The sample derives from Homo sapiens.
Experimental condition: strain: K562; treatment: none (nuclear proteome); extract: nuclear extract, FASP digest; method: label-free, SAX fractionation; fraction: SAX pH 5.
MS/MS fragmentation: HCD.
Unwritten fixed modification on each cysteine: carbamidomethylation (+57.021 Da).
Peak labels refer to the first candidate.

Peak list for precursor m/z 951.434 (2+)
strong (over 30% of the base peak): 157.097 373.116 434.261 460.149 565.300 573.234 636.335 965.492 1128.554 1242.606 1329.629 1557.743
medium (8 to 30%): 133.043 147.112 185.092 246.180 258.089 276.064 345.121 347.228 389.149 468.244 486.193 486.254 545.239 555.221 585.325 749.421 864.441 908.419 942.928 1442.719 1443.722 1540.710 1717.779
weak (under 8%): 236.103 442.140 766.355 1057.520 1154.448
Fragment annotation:
- y1, 147.112
- y2, 246.180
- y3, 347.228
- y4, 434.261
- y5, 565.300
- y6, 636.335
- y7, 749.421
- y8, 864.441
- y9, 965.492
- y10, 1128.554
- y11, 1242.606
- y12, 1329.629
- y13, 1442.719
- y14, 1557.743
- y15, 1717.779
- b2, 185.092
- b3, 345.121
- b4, 460.149
- b5, 573.234
- y14-NH3, 1540.710
- b4-H2O, 442.140
- b5-H2O, 555.221
- a2, 157.097
- a5, 545.239
- parent-NH3++, 942.928
- int. PC, 258.089
- int. CD, 276.064
- int. PCD, 373.116
- int. CDL, 389.149
- imm. C(cam), 133.043
- y13 isotope, 1443.722
Peptide call: SPCDLSNYTDLAMSTVK (prob. 0.99)
Chemical formula: C79H128N20O30S2 | Calculated mass: 1900.8547 Da | Matched intensity: 91% | Bond coverage: 15 of 16 | Organism: Homo sapiens | Residues the ladder does not order: S1-P2